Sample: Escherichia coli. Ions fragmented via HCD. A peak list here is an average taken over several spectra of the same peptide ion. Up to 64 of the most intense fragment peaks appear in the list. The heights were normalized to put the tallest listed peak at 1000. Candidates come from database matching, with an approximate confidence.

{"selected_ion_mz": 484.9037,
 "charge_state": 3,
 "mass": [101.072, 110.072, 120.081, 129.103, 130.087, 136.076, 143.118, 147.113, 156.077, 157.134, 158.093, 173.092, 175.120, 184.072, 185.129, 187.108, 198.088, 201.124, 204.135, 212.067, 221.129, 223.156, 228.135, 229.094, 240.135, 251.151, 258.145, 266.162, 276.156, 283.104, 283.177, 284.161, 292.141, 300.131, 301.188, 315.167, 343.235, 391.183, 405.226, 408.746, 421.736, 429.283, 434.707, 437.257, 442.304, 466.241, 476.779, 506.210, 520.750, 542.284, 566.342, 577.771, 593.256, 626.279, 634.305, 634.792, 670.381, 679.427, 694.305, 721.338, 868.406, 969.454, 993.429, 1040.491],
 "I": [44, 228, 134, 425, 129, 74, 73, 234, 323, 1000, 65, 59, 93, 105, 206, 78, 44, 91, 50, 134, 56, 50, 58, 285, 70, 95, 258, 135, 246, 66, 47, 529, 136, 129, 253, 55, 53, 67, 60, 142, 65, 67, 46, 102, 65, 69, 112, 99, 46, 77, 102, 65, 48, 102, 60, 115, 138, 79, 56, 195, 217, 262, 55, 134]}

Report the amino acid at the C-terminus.
K (lysine).

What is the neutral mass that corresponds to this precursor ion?
Computed: 1451.689 Da. Method: (m/z − 1.00728) × 3.

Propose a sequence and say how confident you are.
ALNNATFSKDDEK
Estimated confidence: 0.99

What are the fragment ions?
[(157.134, "a2"), (129.103, "y1-H2O"), (229.094, "int(NN)"), (969.454, "y8"), (258.145, "y2-H2O"), (276.156, "y2"), (147.113, "y1"), (868.406, "y7"), (185.129, "b2"), (721.338, "y6"), (1040.491, "y9"), (120.081, "immonium F"), (300.131, "int(NNA)"), (130.087, "y1-NH3"), (634.792, "y11++"), (626.279, "y11-NH3++"), (506.210, "y4"), (466.241, "b5-H2O"), (391.183, "y3"), (577.771, "y10++"), (634.305, "y5"), (173.092, "int(AT)"), (228.135, "int(LN)"), (520.750, "y9++"), (434.707, "y7++")]

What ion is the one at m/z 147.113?
The peak at m/z 147.113 is assigned to y1, which represents the last residue (K), charge 1+.

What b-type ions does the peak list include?
b2.

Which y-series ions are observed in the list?
y1, y2, y3, y4, y5, y6, y7, y8, y9, y10 and y11.